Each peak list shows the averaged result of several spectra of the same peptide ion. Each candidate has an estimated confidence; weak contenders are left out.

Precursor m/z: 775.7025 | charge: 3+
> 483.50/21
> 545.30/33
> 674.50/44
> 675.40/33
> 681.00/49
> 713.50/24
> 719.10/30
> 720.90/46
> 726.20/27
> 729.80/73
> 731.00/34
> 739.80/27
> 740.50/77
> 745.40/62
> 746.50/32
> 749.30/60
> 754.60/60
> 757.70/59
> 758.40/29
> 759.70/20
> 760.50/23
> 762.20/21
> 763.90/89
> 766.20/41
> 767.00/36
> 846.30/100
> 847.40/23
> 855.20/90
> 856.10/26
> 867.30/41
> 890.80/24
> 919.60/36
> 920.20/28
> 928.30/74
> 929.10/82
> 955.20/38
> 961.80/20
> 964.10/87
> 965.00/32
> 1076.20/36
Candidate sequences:
1. LGDIAFHLGC[+57.0215]EEHTAEAALDR (confidence 0.99)
Formula: C99H153N29O34S | Backbone bonds with an ion: 12 of 20 | Protein match: Alcohol dehydrogenase 4 (adh4, Q09669) | Position in protein: 345-365 | Protein's organism: Schizosaccharomyces pombe
Annotated peaks:
y5 545.30
y6 674.50
y18+++ 681.00
y19+++ 719.10
y13++ 729.80
b13++ 740.50
y7 745.40
y7 13C 746.50
y8 846.30
y8 13C 847.40
y15++ 855.20
b8 867.30
b16++ 890.80
y16++ 928.30
b18++ 961.80
y17++ 964.10
b20++ 1076.20

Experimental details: Organism(s): Schizosaccharomyces pombe. Fragmentation: CID. MS2 resolution: low (0.5 m/z tolerance).